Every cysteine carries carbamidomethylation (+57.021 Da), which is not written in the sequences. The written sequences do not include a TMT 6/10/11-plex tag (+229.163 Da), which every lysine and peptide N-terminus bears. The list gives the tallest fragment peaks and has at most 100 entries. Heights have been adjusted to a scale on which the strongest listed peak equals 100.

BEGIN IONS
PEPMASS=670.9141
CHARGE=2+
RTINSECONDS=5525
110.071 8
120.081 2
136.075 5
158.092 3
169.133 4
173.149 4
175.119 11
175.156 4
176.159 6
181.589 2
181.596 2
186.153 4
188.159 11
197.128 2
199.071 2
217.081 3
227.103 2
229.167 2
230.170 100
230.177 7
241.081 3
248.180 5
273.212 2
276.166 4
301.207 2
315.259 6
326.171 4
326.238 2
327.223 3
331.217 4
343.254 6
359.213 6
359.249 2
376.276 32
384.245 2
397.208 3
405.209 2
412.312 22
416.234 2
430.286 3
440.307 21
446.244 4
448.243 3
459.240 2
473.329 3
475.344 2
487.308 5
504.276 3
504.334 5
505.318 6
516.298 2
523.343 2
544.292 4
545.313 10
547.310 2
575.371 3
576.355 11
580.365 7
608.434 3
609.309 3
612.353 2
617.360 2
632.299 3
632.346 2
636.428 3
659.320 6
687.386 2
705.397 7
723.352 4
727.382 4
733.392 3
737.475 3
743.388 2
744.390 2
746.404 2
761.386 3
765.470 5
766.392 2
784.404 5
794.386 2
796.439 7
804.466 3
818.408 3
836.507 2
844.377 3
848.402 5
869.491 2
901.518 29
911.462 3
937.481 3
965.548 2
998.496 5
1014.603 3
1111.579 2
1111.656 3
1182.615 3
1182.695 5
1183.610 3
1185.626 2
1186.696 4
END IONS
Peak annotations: 376.276 -> y1; 505.318 -> y2; 576.355 -> y3; 705.397 -> y4; 804.466 -> y5; 901.518 -> y6; 1014.603 -> y7; 327.223 -> b1; 440.307 -> b2; 636.428 -> b4; 765.470 -> b5; 836.507 -> b6; 965.548 -> b7; 359.249 -> y1-17; 487.308 -> y2-18; 687.386 -> y4-18; 412.312 -> a2; 608.434 -> a4; 737.475 -> a5; 326.171 -> int PVE; 397.208 -> int PVEA; 230.170 -> tag ion
Peptide: PLPVEAEK
Estimated confidence: 99%
Other contenders: none found
PTMs: only the fixed ones
Error: +1.5 ppm
Intensity explained: 49%
Protein match: Hepatoma-derived growth factor (HDGF, A0A0B8RSU5)
Location: 190-197

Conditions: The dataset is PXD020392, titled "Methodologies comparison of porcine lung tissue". The analysed material came from Sus scrofa domesticus. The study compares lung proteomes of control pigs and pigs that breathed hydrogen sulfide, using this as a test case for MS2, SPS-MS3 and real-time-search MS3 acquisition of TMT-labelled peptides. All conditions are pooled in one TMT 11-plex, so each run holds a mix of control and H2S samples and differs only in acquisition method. Experimental condition: material: lung tissue; tmt mix: control and hydrogen sulfide inhalation lung samples; fraction: fraction 4. The digestion used trypsin. Fragmentation: HCD; instrument: Orbitrap Fusion Lumos.